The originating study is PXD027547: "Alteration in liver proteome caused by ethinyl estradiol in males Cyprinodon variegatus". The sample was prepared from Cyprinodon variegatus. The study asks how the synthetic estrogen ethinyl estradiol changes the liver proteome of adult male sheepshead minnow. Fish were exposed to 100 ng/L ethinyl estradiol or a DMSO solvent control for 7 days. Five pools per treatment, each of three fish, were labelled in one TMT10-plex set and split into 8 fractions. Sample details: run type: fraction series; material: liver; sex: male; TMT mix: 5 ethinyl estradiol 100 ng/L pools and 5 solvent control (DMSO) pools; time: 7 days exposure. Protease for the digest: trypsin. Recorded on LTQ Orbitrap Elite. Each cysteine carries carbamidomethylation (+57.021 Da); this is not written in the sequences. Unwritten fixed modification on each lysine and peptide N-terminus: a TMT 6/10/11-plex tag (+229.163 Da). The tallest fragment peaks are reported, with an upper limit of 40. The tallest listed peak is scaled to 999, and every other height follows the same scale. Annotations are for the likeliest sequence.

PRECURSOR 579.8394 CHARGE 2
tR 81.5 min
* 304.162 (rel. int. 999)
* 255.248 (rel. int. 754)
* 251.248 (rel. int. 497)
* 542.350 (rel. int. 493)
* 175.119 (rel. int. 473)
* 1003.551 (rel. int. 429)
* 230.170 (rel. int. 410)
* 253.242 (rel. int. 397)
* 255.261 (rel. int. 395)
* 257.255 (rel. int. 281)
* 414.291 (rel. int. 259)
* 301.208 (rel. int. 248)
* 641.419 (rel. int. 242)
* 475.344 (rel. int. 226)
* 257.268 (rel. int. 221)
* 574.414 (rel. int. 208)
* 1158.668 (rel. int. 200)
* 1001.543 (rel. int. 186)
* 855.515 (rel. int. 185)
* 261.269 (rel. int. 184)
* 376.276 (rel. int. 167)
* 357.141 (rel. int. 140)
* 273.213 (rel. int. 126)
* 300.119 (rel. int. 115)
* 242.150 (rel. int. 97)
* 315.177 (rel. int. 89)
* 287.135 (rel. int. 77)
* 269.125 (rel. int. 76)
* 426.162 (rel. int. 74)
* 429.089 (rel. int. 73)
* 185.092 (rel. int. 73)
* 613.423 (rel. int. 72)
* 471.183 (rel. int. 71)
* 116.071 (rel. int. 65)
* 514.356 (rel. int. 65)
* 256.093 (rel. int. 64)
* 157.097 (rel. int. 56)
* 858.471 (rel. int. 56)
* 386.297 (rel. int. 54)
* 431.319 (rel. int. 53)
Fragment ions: {"y1 +R": 175.12, "y2 +E": 304.16, "y7": 858.47, "b1 +A": 301.21, "b2 +L": 414.29, "b3 +Q": 542.35, "b4 +V": 641.42, "b6 +VD": 855.52, "y2-NH3": 287.14, "a1": 273.21, "a2": 386.30, "a3": 514.36, "a4": 613.42, "p": 1158.67, "whole tag": 230.17}
Candidates, best first:
* ALQVVDER | secure
Mods: only the fixed ones; Calculated monoisotopic mass: 1157.6607 Da; Bond coverage: 6 of 7; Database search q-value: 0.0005